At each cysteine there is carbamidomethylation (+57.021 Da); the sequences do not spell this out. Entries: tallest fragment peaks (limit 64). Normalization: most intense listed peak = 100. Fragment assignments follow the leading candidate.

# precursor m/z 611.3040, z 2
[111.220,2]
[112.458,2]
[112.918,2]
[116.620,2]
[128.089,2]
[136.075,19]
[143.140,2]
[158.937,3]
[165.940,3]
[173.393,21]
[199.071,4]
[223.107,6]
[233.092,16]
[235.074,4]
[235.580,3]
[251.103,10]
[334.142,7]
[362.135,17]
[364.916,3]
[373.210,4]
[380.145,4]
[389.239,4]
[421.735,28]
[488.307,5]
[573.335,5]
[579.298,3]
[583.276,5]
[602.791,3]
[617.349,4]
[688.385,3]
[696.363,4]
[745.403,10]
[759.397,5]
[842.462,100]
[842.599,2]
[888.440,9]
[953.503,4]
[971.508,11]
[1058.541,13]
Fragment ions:
y3 +Q[Deamidated]LK: 389.239
y4 +V: 488.307
y5 +E: 617.349
y6 +A: 688.385
y7 +G: 745.403
y7 2+: 373.210
y8 +P: 842.462
y8 2+: 421.735
y9 +E: 971.508
y10 +S: 1058.541
b2 +YS: 251.103
b3 +E: 380.145
y9-H2O: 953.503
b2-H2O: 233.092
b3-H2O: 362.135
a2: 223.107
p-NH3 2+: 602.791
internal-PGAEVQ[Deamidated]: 583.276
immonium Y: 136.075
Peptide: YSEPGAEVQ[Deamidated]LK
Match confidence: 95%
Precursor error: +0.8 ppm
Matched intensity: 76%
Bond coverage: 8 of 10
Protein match: Sensor-like histidine kinase SenX3 (senX3, A0A0D8FR34)
Residues: 246-256
Protein's organism: Ferrimicrobium acidiphilum
Neutral mass: 1220.593 Da
Residues the ladder does not order: Q9-K11

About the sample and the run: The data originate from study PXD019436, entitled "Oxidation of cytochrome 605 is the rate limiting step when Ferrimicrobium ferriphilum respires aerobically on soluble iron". Sample species: Ferrimicrobium acidiphilum DSM 19497. Sample conditions: run type: fraction series; strain: DSM 19497; material: cells; fraction: basic reverse phase fraction 02. Digestion of the proteins employed trypsin. Spectra were recorded on Orbitrap Fusion using HCD fragmentation.